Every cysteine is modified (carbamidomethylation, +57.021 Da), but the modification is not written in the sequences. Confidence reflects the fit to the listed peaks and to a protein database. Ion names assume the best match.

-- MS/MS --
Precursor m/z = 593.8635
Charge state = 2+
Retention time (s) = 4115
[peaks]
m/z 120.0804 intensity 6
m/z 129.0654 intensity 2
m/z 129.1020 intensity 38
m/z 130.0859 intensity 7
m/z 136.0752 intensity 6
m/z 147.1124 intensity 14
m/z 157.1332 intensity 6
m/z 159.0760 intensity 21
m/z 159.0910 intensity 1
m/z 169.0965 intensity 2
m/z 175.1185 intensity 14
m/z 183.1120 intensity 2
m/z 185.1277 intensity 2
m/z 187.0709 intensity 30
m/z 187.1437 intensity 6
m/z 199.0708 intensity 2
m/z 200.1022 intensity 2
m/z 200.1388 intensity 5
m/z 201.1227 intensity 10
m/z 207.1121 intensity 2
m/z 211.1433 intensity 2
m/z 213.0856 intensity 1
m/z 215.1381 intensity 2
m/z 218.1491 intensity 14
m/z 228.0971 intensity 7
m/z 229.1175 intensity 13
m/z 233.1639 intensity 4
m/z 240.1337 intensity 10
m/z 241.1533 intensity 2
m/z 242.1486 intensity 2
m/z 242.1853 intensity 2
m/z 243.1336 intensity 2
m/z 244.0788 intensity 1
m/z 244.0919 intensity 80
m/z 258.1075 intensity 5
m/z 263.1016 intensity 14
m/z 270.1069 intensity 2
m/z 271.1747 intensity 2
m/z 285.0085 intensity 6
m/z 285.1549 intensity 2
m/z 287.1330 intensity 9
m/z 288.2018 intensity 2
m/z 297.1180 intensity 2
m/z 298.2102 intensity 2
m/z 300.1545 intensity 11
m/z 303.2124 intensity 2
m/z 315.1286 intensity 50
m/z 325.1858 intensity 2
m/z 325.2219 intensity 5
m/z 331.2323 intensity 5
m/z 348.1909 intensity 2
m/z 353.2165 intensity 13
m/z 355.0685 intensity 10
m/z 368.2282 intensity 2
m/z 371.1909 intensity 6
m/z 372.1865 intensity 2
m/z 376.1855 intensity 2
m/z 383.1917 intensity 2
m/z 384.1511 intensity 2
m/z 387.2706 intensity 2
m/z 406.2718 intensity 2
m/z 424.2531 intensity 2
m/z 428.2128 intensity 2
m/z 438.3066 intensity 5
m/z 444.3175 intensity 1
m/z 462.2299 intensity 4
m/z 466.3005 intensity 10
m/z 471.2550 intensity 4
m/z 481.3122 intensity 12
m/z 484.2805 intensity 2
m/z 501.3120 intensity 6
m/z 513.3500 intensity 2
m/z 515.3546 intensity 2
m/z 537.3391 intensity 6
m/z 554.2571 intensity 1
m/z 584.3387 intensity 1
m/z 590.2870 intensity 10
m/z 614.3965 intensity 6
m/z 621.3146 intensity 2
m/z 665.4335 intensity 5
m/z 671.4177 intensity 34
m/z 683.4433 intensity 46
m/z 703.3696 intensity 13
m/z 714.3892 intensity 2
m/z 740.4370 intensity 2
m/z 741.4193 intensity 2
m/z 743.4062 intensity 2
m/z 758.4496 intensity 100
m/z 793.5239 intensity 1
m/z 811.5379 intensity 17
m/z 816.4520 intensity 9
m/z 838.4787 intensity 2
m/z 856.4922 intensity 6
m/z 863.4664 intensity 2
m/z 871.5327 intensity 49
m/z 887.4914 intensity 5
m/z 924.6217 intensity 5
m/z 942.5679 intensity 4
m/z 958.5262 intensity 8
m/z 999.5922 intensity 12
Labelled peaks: {"147.1124": "y1 +K", "218.1491": "y2 +A", "331.2323": "y3 +L", "444.3175": "y4 +L", "515.3546": "y5 +A", "683.4433": "y7 +PA", "811.5379": "y8 +K", "406.2718": "y8++", "924.6217": "y9 +I", "263.1016": "b2 +[Formyl]-YA", "376.1855": "b3 +I", "743.4062": "b7", "856.4922": "b8 +L", "129.1020": "y1-H2O", "130.0859": "y1-NH3", "200.1388": "y2-H2O", "201.1227": "y2-NH3", "838.4787": "b8-H2O", "348.1909": "a3", "136.0752": "immonium Y"}
Ranking: {"[Formyl]-YAIKPAALLAK": "90%"}
Modified residues: formylation on the N-terminus
Theoretical neutral mass: 1185.7121 Da
Matched intensity: 22%
Bond coverage: 8 of 10
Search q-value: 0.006

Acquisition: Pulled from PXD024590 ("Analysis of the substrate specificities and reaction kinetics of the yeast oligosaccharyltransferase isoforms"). Sample source (organism): Saccharomyces cerevisiae. The sample: strain: BY4742 derivative; material: purified oligosaccharyltransferase complex; genotype: OST3 complex only (ost6 deletion, OST3 overexpression, OST4-1D4 tag); extract: tryptic peptides, EndoH deglycosylated. Digested with trypsin. For these measurements the instrument was Q Exactive and fragmentation was done by HCD.